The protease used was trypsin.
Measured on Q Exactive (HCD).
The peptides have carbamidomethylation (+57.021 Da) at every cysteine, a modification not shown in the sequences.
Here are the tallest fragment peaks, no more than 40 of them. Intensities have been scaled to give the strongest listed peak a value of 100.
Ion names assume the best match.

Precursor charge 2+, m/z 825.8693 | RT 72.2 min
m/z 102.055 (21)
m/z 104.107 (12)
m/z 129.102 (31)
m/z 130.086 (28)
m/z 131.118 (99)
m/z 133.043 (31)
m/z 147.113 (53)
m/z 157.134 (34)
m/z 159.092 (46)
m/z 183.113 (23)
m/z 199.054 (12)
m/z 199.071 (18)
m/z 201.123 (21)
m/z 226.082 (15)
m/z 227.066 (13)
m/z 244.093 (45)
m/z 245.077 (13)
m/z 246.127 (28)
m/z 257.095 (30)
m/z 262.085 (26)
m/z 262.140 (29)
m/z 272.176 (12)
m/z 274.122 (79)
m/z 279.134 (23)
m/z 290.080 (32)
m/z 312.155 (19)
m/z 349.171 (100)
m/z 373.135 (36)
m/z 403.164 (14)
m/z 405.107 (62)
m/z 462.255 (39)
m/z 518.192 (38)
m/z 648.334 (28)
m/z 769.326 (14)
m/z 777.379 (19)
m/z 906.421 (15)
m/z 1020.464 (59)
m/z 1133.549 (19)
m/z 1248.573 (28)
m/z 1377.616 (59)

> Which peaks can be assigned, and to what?
| m/z | ion |
|---|---|
| 147.113 | y1 +K |
| 262.140 | y2 +D |
| 349.171 | y3 +S |
| 462.255 | y4 +I |
| 648.334 | y5 +W |
| 777.379 | y6 +E |
| 906.421 | y7 +E |
| 1020.464 | y8 +N |
| 1133.549 | y9 +I |
| 1248.573 | y10 +D |
| 1377.616 | y11 +E |
| 769.326 | y12^2 +C |
| 274.122 | b2 +LC |
| 403.164 | b3 +E |
| 518.192 | b4 +D |
| 129.102 | y1-H2O |
| 130.086 | y1-NH3 |
| 246.127 | a2 |
| 183.113 | internal IS-H2O |
| 201.123 | internal IS |
| 226.082 | internal NE-H2O |
| 227.066 | internal ED-H2O |
| 244.093 | internal NE |
| 245.077 | internal ED |
| 262.085 | internal CE-CO |
| 290.080 | internal CE |
| 373.135 | internal NEE |
| 405.107 | internal CED |
| 102.055 | Imm-E |
| 133.043 | Imm-C(cam) |
| 159.092 | Imm-W |

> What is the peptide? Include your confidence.
1. LCEDINEEWISDK: firm, 99%